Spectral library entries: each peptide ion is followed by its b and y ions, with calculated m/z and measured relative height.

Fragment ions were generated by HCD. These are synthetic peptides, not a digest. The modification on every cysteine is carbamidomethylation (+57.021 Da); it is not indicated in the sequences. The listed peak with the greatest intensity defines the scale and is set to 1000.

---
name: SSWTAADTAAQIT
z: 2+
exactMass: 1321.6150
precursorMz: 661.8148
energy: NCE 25
peakList:
- [120.066, 630, "y1"]
- [175.071, 100, "b2"]
- [233.150, 1000, "y2"]
- [361.151, 140, "b3"]
- [361.208, 420, "y3"]
- [462.198, 260, "b4"]
- [503.282, 90, "y5"]
- [533.235, 240, "b5"]
- [604.273, 470, "b6"]
- [790.394, 190, "y8"]
- [820.347, 180, "b8"]
- [891.384, 430, "b9"]
- [1090.480, 980, "b11"]
- [1203.564, 110, "b12"]

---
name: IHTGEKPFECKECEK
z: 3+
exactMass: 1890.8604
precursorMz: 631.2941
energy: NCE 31
peakList:
- [147.113, 90, "y1"]
- [251.150, 860, "b2"]
- [276.155, 30, "y2"]
- [352.198, 90, "b3"]
- [427.181, 50, "y6²⁺"]
- [436.186, 80, "y3"]
- [491.702, 20, "y7²⁺"]
- [520.264, 20, "b9²⁺"]
- [538.262, 20, "b5"]
- [565.229, 70, "y4"]
- [600.279, 20, "b10²⁺"]
- [613.763, 130, "y9²⁺"]
- [666.357, 20, "b6"]
- [677.810, 130, "y10²⁺"]
- [693.324, 50, "y5"]
- [742.331, 10, "y11²⁺"]
- [770.842, 230, "y12²⁺"]
- [808.863, 20, "b13²⁺"]
- [821.366, 1000, "y13²⁺"]
- [853.354, 130, "y6"]
- [889.895, 60, "y14²⁺"]
- [982.397, 70, "y7"]
- [1129.465, 50, "y8"]
- [1226.518, 340, "y9"]

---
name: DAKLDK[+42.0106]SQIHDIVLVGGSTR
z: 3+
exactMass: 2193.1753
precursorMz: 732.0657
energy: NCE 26
peakList:
- [175.119, 40, "y1"]
- [315.166, 70, "b3"]
- [420.220, 50, "y4"]
- [428.250, 200, "b4"]
- [477.242, 410, "y5"]
- [543.277, 70, "b5"]
- [576.310, 300, "y6"]
- [577.320, 300, "y11²⁺"]
- [589.812, 330, "b10²⁺"]
- [633.862, 40, "y12²⁺"]
- [647.325, 750, "b11²⁺"]
- [689.394, 440, "y7"]
- [703.867, 450, "b12²⁺"]
- [741.407, 70, "y14²⁺"]
- [753.402, 420, "b13²⁺"]
- [788.462, 360, "y8"]
- [809.944, 370, "b14²⁺"]
- [826.460, 320, "y15²⁺"]
- [859.478, 210, "b15²⁺"]
- [883.973, 640, "y16²⁺"]
- [887.989, 40, "b16²⁺"]
- [901.547, 210, "y9"]
- [940.515, 1000, "y17²⁺"]
- [1004.563, 70, "y18²⁺"]
- [1016.573, 360, "y10"]
- [1153.632, 60, "y11"]
- [1178.616, 140, "b10"]

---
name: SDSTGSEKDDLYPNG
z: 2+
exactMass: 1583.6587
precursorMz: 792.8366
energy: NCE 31
peakList:
- [190.082, 110, "y2"]
- [203.066, 30, "b2"]
- [287.135, 1000, "y3"]
- [450.198, 70, "y4"]
- [568.241, 10, "b11²⁺"]
- [664.242, 20, "b7"]
- [907.364, 30, "b9"]
- [1022.391, 50, "b10"]
- [1135.475, 100, "b11"]
- [1194.527, 20, "y11"]
- [1298.538, 200, "b12"]

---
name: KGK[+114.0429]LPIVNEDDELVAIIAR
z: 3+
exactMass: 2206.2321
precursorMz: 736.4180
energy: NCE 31
peakList:
- [175.119, 100, "y1"]
- [246.156, 120, "y2"]
- [319.703, 170, "b5²⁺"]
- [359.240, 240, "y3"]
- [376.245, 90, "b6²⁺"]
- [425.779, 100, "b7²⁺"]
- [428.262, 50, "b3"]
- [472.324, 270, "y4"]
- [482.801, 80, "b8²⁺"]
- [541.346, 250, "b4"]
- [543.361, 1000, "y5"]
- [547.322, 130, "b9²⁺"]
- [604.835, 90, "b10²⁺"]
- [638.398, 50, "b5"]
- [642.430, 940, "y6"]
- [662.349, 190, "b11²⁺"]
- [726.870, 300, "b12²⁺"]
- [751.482, 450, "b6"]
- [755.514, 450, "y7"]
- [783.412, 150, "b13²⁺"]
- [832.946, 70, "b14²⁺"]
- [833.954, 40, "y15²⁺"]
- [850.551, 390, "b7"]
- [868.465, 40, "b15²⁺"]
- [884.556, 220, "y8"]
- [964.594, 80, "b8"]
- [999.583, 310, "y9"]
- [1093.636, 40, "b9"]
- [1114.610, 400, "y10"]
- [1208.663, 20, "b10"]
- [1243.653, 130, "y11"]
- [1323.690, 20, "b11"]
- [1357.696, 150, "y12"]
- [1456.764, 40, "y13"]
- [1565.817, 20, "b13"]